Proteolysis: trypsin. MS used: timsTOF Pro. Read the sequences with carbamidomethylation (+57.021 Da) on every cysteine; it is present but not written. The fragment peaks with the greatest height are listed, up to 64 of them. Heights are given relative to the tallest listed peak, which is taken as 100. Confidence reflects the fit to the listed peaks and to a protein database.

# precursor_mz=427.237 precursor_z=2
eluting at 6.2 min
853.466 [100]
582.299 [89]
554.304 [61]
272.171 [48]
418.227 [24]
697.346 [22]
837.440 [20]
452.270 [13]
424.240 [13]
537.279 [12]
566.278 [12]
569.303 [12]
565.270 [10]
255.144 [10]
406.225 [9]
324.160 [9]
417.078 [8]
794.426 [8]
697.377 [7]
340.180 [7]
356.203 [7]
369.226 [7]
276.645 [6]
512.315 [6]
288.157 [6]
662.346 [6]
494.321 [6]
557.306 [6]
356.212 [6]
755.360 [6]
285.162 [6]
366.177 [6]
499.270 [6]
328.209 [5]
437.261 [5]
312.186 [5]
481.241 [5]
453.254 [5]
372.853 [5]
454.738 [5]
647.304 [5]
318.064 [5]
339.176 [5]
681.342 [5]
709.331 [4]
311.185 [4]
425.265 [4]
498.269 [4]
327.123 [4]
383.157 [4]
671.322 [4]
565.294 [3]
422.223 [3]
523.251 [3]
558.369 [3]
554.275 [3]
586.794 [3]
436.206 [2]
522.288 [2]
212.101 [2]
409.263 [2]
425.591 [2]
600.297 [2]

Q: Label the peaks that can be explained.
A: 272.171 (y2 +PR), 498.269 (y4 +PE), 569.303 (y5 +A), 285.162 (b2 +RQ), 356.203 (b3 +A), 453.254 (b4 +P), 582.299 (b5 +E), 340.180 (b6 2+ +P), 255.144 (y2-NH3), 481.241 (y4-NH3), 276.645 (y5-NH3 2+), 339.176 (b3-NH3), 565.270 (b5-NH3), 328.209 (a3), 554.304 (a5), 418.227 (precursor-H2O 2+), 853.466 (precursor)

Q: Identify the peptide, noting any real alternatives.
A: RQAPEPR
How sure: 0.98